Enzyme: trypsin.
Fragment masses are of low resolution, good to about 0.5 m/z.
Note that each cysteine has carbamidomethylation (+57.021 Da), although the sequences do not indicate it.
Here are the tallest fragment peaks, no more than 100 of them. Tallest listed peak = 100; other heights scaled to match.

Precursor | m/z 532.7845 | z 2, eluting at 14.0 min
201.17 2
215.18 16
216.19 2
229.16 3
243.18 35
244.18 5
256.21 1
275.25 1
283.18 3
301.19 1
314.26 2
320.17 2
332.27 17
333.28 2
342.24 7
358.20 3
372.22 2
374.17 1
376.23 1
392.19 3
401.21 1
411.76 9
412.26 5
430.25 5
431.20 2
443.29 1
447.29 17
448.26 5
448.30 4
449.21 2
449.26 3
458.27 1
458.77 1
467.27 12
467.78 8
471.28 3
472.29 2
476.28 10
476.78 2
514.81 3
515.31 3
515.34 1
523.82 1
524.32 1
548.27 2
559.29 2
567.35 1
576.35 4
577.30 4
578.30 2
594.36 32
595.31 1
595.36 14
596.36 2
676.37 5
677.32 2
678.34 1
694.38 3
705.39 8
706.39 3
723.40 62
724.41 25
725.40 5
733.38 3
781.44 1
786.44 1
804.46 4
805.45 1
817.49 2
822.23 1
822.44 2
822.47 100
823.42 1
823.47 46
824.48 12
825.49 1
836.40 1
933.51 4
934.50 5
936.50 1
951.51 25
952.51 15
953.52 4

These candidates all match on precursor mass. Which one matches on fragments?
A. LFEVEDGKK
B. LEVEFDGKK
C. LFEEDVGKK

B, i.e. LEVEFDGKK.

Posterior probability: 99%
Explained peaks: 215.18 = a2+, 243.18 = b2+, 332.27 = y3+, 342.24 = b3+, 411.76 = y7++, 430.25 = y4-NH3+, 431.20 = y4-NH3+ isotope, 447.29 = y4+, 448.26 = y4+ isotope, 467.27 = y8-H2O++, 471.28 = b4+, 476.28 = y8++, 576.35 = y5-H2O+, 594.36 = y5+, 595.31 = y5+ isotope, 723.40 = y6+, 724.41 = y6+ isotope, 733.38 = b6+, 804.46 = y7-H2O+, 822.47 = y7+, 823.42 = y7+ isotope, 933.51 = y8-H2O+, 934.50 = y8-NH3+, 951.51 = y8+, 952.51 = y8+ isotope